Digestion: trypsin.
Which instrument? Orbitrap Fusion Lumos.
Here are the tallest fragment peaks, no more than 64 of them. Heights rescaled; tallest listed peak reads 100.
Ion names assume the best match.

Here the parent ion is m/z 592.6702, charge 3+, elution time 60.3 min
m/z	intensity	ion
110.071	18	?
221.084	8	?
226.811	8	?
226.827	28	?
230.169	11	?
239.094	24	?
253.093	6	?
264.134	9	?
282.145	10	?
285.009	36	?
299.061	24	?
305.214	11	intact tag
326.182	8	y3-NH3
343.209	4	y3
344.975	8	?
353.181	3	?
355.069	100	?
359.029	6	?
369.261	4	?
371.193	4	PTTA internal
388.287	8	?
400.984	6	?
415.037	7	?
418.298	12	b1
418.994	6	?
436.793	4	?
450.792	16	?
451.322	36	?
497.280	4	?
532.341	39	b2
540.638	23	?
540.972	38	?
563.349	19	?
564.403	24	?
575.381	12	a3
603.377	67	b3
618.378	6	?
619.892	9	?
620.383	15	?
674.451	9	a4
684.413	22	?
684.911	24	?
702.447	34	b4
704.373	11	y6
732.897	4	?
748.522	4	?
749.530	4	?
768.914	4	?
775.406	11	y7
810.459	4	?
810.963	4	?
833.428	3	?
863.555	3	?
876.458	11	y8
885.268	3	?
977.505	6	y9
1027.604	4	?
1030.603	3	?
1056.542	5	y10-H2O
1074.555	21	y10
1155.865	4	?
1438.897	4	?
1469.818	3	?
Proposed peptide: [+304.2071]-LNAVPTTAYPTPAR (confidence 99%)
Modified residues: a TMTpro tag on the N-terminus
Calculated monoisotopic mass: 1774.9902 Da
Backbone bonds with an ion: 9 of 13
Residues whose order the peaks leave open: Y9-T11, P12-R14